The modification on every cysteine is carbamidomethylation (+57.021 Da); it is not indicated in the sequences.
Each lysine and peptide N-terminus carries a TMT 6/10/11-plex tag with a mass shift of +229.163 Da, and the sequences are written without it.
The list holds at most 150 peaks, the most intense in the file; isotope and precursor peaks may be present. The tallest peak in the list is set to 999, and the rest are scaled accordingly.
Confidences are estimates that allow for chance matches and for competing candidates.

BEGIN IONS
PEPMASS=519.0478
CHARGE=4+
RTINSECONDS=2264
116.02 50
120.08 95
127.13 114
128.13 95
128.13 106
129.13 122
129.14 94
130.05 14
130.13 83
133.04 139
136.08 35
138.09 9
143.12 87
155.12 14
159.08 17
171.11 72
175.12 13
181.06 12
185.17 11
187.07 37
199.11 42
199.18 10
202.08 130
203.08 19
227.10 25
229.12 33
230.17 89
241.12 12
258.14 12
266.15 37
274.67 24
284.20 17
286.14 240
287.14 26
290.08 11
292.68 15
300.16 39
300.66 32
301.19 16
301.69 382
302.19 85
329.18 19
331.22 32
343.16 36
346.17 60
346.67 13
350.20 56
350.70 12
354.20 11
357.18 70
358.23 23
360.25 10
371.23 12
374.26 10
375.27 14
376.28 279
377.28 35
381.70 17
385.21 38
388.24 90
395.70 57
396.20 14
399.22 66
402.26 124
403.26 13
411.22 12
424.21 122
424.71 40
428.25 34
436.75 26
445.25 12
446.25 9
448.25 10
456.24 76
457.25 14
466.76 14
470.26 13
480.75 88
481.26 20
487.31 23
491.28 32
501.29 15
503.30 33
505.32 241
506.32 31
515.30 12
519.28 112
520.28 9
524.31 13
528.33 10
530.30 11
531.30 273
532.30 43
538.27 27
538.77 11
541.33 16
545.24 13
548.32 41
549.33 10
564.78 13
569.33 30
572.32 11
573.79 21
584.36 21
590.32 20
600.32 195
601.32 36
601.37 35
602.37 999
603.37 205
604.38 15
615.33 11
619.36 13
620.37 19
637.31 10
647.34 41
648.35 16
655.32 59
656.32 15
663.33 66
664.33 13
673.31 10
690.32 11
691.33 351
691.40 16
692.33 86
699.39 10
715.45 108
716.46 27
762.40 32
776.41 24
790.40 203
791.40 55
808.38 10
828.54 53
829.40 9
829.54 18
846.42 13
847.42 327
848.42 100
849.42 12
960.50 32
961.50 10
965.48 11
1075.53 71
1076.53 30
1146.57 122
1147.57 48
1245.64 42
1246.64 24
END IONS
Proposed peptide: TAECVGIDAVIIPEK (prob. 99%)
Modified residues: only the fixed ones
Chemical formula: C86[13C]8H159N19[15N]2O28S
Precursor mass error: +1.3 ppm
Intensity explained: 72%
Cleavages seen: 14 of 14
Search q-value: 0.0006
Explained peaks: 127.13 reporter, 128.13 reporter, 128.13 reporter, 129.13 reporter, 129.14 reporter, 130.13 reporter, 133.04 immonium C(cam), 143.12 int GI-CO, 159.08 int DA-CO, 171.11 int GI, 187.07 int DA, 199.11 int PE-CO, 227.10 int PE, 229.12 int ID, 230.17 intact tag, 284.20 int AVI, 286.14 int GID, 287.14 int GID 13C, 290.08 int EC, 292.68 y3-H2O++, 300.16 int IDA, 301.69 y3++, 302.19 y3++ 13C, 331.22 b1, 357.18 int GIDA, 358.23 y4++, 374.26 a2, 376.28 y1, 377.28 y1 13C, 385.21 int VGID, 399.22 int IDAV, 402.26 b2, 403.26 b2 13C, 487.31 y2-H2O, 503.30 a3, 505.32 y2, 506.32 y2 13C, 531.30 b3, 532.30 b3 13C, 584.36 y3-H2O, 602.37 y3, 603.37 y3 13C, 604.38 y3 13C2, 663.33 a4, 664.33 a4 13C, 673.31 b4-H2O, 691.33 b4, 692.33 b4 13C, 715.45 y4, 716.46 y4 13C, 762.40 a5, 790.40 b5, 791.40 b5 13C, 828.54 y5, 829.40 b6-H2O, 829.54 y5 13C, 847.42 b6, 848.42 b6 13C, 849.42 b6 13C2, 960.50 b7, 961.50 b7 13C, 1075.53 b8, 1076.53 b8 13C, 1146.57 b9, 1147.57 b9 13C, 1245.64 b10, 1246.64 b10 13C

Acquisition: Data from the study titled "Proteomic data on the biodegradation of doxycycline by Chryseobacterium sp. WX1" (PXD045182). Sample source (organism): Chryseobacterium sp. P567. Sample conditions: strain: WX1; material: cells; time: 24 h; medium: doxycycline degradation medium. The digesting enzyme was trypsin. MS2 spectra: HCD, acquired on Orbitrap Exploris 480.